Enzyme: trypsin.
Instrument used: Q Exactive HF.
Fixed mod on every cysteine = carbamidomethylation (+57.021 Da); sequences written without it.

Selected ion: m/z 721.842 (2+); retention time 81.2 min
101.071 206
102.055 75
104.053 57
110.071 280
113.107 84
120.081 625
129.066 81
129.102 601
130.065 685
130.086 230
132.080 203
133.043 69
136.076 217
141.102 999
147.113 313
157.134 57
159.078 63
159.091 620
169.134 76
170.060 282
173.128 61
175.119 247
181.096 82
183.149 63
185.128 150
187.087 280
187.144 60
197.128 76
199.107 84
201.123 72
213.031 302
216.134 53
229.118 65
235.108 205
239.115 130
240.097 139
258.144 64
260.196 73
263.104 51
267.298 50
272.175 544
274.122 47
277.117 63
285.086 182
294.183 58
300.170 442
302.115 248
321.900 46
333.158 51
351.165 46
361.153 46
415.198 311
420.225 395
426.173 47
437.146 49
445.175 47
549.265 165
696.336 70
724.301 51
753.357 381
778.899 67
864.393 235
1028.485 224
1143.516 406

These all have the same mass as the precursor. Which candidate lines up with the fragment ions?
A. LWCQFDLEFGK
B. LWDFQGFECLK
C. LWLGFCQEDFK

(B)
Counting the matched b and y ions gives 3 for A, 10 for B and 4 for C.

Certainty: confident
Marked peaks: 101.07 (Q immonium), 102.06 (E immonium), 120.08 (F immonium), 129.10 (y1-H2O), 130.09 (y1-NH3), 133.04 (C(cam) immonium), 147.11 (y1), 159.09 (W immonium), 235.11 (internal DF-CO), 260.20 (y2), 263.10 (internal DF), 272.18 (a2), 274.12 (internal CL), 277.12 (internal FE), 300.17 (b2), 302.12 (internal WD), 333.16 (internal FQG), 415.20 (b3), 420.23 (y3), 437.15 (internal FEC), 549.27 (y4), 696.34 (y5), 753.36 (y6), 864.39 (y7-NH3), 1028.49 (y8), 1143.52 (y9)